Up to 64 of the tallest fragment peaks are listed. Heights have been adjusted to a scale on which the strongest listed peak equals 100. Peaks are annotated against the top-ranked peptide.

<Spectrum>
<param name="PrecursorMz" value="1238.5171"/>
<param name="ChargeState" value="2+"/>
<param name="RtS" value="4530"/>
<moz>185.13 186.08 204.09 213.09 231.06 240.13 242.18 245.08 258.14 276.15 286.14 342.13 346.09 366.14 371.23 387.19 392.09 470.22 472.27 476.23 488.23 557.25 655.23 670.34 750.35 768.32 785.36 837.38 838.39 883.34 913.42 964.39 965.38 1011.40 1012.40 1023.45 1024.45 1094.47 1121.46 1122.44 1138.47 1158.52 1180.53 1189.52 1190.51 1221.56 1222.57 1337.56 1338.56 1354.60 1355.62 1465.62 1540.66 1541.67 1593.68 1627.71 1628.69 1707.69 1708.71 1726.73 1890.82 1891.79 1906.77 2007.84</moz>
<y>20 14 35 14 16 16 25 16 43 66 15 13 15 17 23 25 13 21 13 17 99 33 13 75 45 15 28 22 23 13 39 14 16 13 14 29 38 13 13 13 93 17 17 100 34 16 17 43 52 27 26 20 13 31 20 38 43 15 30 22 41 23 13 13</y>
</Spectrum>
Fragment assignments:
- y_10, 1138.47
- b_9, 1023.45
- b_12 +EAD, 1338.56
- y_10-NH3, 1121.46
- y_13-H3PO4, 1355.62
- precursor-H3PO4²⁺, 1189.52
- b_9+i, 1024.45
Candidate sequences: {"ISDFGMSREEADGIY(+79.97)AAS(+79.97)AGLR": "60%", "none of these": "40%"}
Measured neutral mass: 2475.020 Da

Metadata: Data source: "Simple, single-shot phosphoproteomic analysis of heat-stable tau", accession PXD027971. Species listed for the study: Macaca mulatta and Rattus norvegicus. Sample details: material: dorsolateral prefrontal cortex; time: 19.5 years of age; age group: aged, low tau phosphorylation; extract: heat-stable fraction, TiO2 phosphopeptide enrichment. Proteins were proteolysed with trypsin. Spectrometer: Q Exactive.